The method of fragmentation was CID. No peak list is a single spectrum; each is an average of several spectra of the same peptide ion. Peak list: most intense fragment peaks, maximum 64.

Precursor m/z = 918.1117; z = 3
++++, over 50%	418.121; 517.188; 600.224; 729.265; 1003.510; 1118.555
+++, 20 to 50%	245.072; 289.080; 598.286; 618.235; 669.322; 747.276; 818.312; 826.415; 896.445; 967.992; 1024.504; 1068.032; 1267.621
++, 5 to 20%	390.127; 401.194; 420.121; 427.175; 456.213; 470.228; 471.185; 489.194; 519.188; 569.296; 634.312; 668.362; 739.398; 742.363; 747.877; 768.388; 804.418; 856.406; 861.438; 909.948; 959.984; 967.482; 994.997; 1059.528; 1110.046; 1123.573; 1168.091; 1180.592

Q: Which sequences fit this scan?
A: (+42.01)-MDEVTEAVNNLNISGVGAAGVAGAEGHK (0.99)

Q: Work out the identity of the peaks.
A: int(DE) (245.072), b2 (289.080), a3 (390.127), int(VTEA) (401.194), b3 (418.121), int(NNLN) (456.213), y4 (470.228), a4 (489.194), b4 (517.188), y6 (598.286), b5-H2O (600.224), b5 (618.235), y15^2+ (634.312), y7 (669.322), b6-H2O (729.265), b6 (747.276), y17^2+ (747.877), y8 (768.388), y18^2+ (804.418), b7 (818.312), y19^2+ (861.438), y10 (896.445), y20-NH3^2+ (909.948), y11 (967.482), y21^2+ (967.992), y22-NH3^2+ (994.997), y22^2+ (1003.510), y12 (1024.504), y23-NH3^2+ (1059.528), y23^2+ (1068.032), y24-NH3^2+ (1110.046), y24^2+ (1118.555), y13 (1123.573), y25^2+ (1168.091), y14 (1180.592), y15 (1267.621)

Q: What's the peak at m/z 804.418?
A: Identity of m/z 804.418: y18^2+ - the last 18 residues (LNISGVGAAGVAGAEGHK), charge 2+.

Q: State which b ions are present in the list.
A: b2, b3, b4, b5, b6 and b7.

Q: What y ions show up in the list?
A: y4, y6, y7, y8, y10, y11, y12, y13, y14, y15, y17, y18, y19, y21, y22, y23, y24 and y25.